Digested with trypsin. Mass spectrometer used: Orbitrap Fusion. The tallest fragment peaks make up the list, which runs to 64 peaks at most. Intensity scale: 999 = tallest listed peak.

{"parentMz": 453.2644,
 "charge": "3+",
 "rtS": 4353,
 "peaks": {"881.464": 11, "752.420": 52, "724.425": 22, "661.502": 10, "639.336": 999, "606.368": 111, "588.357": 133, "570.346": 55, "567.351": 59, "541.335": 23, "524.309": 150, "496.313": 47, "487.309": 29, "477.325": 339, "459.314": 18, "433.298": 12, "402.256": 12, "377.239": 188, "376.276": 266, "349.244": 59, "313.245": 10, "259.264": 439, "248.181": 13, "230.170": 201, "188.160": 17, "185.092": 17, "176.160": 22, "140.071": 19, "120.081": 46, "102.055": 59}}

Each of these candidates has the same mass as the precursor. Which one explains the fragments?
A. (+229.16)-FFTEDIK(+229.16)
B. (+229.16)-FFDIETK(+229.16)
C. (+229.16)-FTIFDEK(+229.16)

(+229.16)-FFDIETK(+229.16) (B).

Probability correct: 99%
Fragment assignments: imm. E at 102.06, imm. F at 120.08, tag ion at 230.17, a1+ at 349.24, y1+ at 376.28, b1+ at 377.24, y2-H2O+ at 459.31, y2+ at 477.33, a2+ at 496.31, b2+ at 524.31, y3-H2O+ at 588.36, y3+ at 606.37, b3+ at 639.34, a4+ at 724.43, b4+ at 752.42, b5+ at 881.46